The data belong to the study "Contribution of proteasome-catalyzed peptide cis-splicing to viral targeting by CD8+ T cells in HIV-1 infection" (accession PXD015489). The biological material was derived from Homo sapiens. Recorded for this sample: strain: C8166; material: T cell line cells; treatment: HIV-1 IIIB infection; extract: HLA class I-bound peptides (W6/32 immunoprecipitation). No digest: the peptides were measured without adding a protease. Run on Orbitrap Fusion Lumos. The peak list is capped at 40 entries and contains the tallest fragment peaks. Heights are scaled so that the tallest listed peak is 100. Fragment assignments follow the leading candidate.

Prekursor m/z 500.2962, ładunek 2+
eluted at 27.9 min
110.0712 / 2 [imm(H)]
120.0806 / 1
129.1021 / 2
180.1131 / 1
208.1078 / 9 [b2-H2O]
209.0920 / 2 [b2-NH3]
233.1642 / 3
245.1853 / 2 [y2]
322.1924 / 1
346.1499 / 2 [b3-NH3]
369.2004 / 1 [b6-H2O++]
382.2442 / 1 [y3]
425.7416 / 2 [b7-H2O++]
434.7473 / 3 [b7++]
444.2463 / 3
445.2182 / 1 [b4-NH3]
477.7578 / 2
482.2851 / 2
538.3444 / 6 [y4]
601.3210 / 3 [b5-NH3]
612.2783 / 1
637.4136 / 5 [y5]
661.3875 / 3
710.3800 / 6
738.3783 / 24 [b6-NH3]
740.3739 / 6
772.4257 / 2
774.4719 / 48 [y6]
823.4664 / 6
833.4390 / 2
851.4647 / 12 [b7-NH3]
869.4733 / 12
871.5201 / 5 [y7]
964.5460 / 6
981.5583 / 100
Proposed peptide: QPHVRHLL (prob. 99%)
Chemical formula: C45H74N16O10
Bond coverage: 7 of 7
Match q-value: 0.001
Source protein: Nuclear pore complex protein Nup155 (NUP155, O75694)
Position in protein: 158-165
Organism: Homo sapiens
Neutral mass: 998.578 Da
Order taken from the database: none